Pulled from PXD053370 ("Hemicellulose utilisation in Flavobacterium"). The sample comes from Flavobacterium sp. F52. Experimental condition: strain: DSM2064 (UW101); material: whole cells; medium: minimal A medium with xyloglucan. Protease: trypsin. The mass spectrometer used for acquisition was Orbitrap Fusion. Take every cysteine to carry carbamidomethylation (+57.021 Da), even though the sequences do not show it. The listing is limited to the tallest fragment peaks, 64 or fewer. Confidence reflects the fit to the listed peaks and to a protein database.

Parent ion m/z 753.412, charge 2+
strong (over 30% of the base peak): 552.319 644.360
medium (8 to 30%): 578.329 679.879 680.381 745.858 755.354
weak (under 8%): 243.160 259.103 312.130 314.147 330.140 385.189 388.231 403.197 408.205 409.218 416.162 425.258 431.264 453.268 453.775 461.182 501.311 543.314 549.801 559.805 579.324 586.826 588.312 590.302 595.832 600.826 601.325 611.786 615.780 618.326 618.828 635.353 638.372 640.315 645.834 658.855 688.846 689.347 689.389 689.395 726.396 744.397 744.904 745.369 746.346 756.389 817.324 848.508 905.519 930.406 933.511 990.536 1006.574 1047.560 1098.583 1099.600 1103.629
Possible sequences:
- FAPSPTGPLHIGGVR (99%)
PTMs: none
Chemical formula: C69H108N20O18
Calculated mass: 1504.8150 Da
Share of listed intensity explained: 59%
Bonds covered: 11 of 14
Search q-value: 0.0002
Neutral mass: 1504.809 Da
Order not fixed by the main ion series: P8-L9, G13-R15
Ion assignments: {"388.23": "y_4", "501.31": "y_5", "638.37": "y_6", "848.51": "y_8", "905.52": "y_9", "453.27": "y_9^2+", "1006.57": "y_10", "1103.63": "y_11", "552.32": "y_11^2+", "595.83": "y_12^2+", "644.36": "y_13^2+", "679.88": "y_14^2+", "403.20": "b_4", "559.81": "b_11^2+", "588.31": "b_12^2+", "543.31": "y_11-18^2+", "586.83": "y_12-18^2+", "635.35": "y_13-18^2+", "385.19": "b_4-18", "640.32": "b_7-18", "744.90": "precursor-17^2+", "680.38": "y_14^2+ isotope"}
Probably mixed in: MSGGGAGGGGQIFNIGK [z=2] - b_6 461.18, y_5 578.33, b_11 817.32, b_12 930.41, y_9 933.51, y_10 990.54, y_11 1047.56